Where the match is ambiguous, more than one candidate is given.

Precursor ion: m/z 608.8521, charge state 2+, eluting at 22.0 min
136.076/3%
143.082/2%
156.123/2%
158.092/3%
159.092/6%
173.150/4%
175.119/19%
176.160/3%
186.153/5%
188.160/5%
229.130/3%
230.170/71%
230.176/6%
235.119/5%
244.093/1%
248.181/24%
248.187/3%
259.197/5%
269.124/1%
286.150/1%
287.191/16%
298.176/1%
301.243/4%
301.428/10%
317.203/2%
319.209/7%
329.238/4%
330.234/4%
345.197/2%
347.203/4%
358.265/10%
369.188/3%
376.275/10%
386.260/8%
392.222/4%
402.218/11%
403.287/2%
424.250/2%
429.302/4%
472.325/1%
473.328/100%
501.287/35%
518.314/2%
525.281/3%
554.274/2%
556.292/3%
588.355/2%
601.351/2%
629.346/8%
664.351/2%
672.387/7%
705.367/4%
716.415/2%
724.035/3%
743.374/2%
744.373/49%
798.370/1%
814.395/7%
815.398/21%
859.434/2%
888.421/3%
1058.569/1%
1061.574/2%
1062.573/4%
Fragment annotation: 376.28 = y1; 473.33 = y2; 588.36 = y3; 716.42 = y4; 287.19 = b1; 386.26 = b2; 501.29 = b3; 629.35 = b4; 744.37 = b5; 259.20 = a1; 358.27 = a2; 601.35 = a4; 244.09 = DQ internal; 230.17 = whole tag
ID: (tmt)-GVDQDPK(tmt) (secure)
Modifications: a TMT 6/10/11-plex tag on the N-terminus and a TMT 6/10/11-plex tag on K7
Molecular formula: C47[13C]8H91N11[15N]2O17
Theoretical neutral mass: 1215.6865 Da
Intensity explained: 58%
Measured neutral mass: 1215.690 Da
Residues whose order the peaks leave open: none

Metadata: The material is from Mus musculus. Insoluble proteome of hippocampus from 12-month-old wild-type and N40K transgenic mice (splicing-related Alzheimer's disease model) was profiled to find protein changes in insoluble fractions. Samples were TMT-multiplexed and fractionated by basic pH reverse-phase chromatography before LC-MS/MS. Sample details: run type: fraction series; material: hippocampus; time: 12 months of age; extract: RIPA-insoluble fraction (8 M urea, 2% SDS); tmt mix: wild type and N40K transgenic; fraction: 28. Proteins were subjected to digestion with trypsin. Instrument = Q Exactive HF; fragmentation = HCD.